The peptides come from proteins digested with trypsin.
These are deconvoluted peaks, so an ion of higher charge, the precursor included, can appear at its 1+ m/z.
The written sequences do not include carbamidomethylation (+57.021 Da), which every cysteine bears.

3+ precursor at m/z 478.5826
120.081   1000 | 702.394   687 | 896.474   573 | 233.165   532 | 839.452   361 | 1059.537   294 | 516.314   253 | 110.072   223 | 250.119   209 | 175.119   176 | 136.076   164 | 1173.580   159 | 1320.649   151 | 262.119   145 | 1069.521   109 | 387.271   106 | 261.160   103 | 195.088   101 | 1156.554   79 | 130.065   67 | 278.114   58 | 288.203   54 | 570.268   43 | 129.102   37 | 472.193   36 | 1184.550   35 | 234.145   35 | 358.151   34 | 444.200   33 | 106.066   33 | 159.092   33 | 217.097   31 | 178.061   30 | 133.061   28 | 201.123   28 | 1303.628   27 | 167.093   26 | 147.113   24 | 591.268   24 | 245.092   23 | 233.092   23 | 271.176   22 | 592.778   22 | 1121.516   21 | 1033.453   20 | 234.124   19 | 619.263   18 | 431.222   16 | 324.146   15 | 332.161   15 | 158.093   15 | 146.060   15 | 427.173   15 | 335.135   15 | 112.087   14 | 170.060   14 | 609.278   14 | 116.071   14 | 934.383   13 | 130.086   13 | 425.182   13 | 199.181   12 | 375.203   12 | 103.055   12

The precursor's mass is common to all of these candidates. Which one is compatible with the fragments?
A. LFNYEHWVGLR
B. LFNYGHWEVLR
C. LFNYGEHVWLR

B
The number of matched b and y ions is 8 for A, 12 for B and 9 for C.

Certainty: secure
Explained peaks: 175.119 = y(1)+ +R | 288.203 = y(2)+ +L | 387.271 = y(3)+ +V | 516.314 = y(4)+ +E | 702.394 = y(5)+ +W | 839.452 = y(6)+ +H | 896.474 = y(7)+ +G | 1059.537 = y(8)+ +Y | 1173.580 = y(9)+ +N | 1320.649 = y(10)+ +F | 261.160 = b(2)+ +LF | 375.203 = b(3)+ +N | 158.093 = y(1)-NH3+ | 271.176 = y(2)-NH3+ | 1156.554 = y(9)-NH3+ | 1303.628 = y(10)-NH3+ | 233.165 = a(2)+ | 167.093 = int GH-CO | 195.088 = int GH | 234.124 = int FN-CO | 250.119 = int NY-CO | 262.119 = int FN | 278.114 = int NY | 324.146 = int HW | 335.135 = int NYG | 358.151 = int YGH | 425.182 = int FNY | 472.193 = int NYGH | 110.072 = imm H | 112.087 = imm R-NH3 | 120.081 = imm F | 136.076 = imm Y | 159.092 = imm W